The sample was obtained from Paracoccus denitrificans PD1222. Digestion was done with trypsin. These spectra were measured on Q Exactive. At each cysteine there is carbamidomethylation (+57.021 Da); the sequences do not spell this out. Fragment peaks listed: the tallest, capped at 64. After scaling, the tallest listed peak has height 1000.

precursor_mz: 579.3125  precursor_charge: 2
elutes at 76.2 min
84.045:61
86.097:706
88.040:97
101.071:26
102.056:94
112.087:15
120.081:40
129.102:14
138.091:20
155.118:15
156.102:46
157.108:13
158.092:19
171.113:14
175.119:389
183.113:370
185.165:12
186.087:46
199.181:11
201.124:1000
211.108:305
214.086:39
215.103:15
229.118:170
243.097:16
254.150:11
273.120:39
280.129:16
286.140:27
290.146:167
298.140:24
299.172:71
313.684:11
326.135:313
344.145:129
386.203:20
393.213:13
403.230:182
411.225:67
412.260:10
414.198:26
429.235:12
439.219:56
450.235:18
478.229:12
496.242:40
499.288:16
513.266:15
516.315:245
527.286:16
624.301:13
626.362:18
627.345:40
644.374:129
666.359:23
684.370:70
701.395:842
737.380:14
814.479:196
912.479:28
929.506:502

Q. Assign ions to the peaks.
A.
175.119: y1
290.146: y2
403.230: y3
516.315: y4
644.374: y5
701.395: y6
814.479: y7
929.506: y8
229.118: b2
344.145: b3
157.108: y1-H2O
158.092: y1-NH3
273.120: y2-NH3
386.203: y3-NH3
499.288: y4-NH3
626.362: y5-H2O
627.345: y5-NH3
313.684: y5-H2O 2+
684.370: y6-NH3
912.479: y8-NH3
211.108: b2-H2O
326.135: b3-H2O
439.219: b4-H2O
496.242: b5-H2O
624.301: b6-H2O
737.380: b7-H2O
102.056: a1
201.124: a2
171.113: internal LG
186.087: internal GQ
215.103: internal VD
286.140: internal DLG
299.172: internal LGQ
414.198: internal DLGQ
84.045: E-H2O immonium
86.097: L/I immonium
88.040: D immonium
101.071: Q immonium
112.087: R-NH3 immonium

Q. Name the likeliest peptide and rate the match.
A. EVDLGQLIDR
Chance of being right: 0.99

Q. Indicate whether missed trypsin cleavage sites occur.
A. Missed cleavages: none.